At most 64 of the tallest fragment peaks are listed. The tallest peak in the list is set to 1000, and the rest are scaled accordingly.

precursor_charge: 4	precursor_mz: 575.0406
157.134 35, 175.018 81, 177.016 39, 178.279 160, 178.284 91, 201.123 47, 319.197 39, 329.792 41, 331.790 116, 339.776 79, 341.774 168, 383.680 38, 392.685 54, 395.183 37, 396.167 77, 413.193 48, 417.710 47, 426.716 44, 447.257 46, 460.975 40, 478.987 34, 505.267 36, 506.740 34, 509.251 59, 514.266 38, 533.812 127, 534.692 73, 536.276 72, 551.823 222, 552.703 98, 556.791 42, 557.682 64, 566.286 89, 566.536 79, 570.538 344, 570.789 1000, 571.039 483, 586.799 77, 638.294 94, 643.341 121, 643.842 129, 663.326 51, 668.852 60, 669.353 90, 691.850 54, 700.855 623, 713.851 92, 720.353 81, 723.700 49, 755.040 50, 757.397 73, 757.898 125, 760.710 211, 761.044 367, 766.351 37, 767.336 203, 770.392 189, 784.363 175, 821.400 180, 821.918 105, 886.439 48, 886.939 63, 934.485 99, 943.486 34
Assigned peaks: 319.197 y3; 447.257 y4; 663.326 y6; 720.353 y7; 821.400 y8; 934.485 y9; 536.276 y10++; 586.799 y11++; 643.341 y12++; 700.855 y13++; 757.397 y14++; 505.267 y14+++; 821.918 y15++; 886.439 y16++; 723.700 y19+++; 413.193 b3; 784.363 b6; 392.685 b6++; 506.740 b8++; 201.123 y2-NH3; 691.850 y13-H2O++; 395.183 b3-H2O; 396.167 b3-NH3; 509.251 b4-NH3; 638.294 b5-NH3; 766.351 b6-H2O; 767.336 b6-NH3; 383.680 b6-H2O++; 570.538 p-H2O++++; 570.789 p-NH3++++; 571.039 p-NH3++++ iso1; 643.842 y12++ iso1; 757.898 y14++ iso1; 886.939 y16++ iso1
Shortlist:
  QFHIEEIDLTHLTGSEQTAK (0.99)
PTMs: none | Calculated monoisotopic mass: 2296.1335 Da | Explained intensity: 62% | Cleavages seen: 15 of 19 | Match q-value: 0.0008 | Protein: Surfactin synthase subunit 3 (srfAC, Q08787) | Protein positions: 87-106

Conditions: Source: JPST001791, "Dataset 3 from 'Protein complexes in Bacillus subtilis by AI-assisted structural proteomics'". Sample source (organism): Bacillus subtilis subsp. subtilis str. 168. Sample details: strain: 168; material: cells, soluble proteome; treatment: in-cell crosslinking with DSSO; extract: crosslinked peptides enriched by cation exchange and size exclusion chromatography. Digested with trypsin. Spectra were acquired on Orbitrap Fusion Lumos.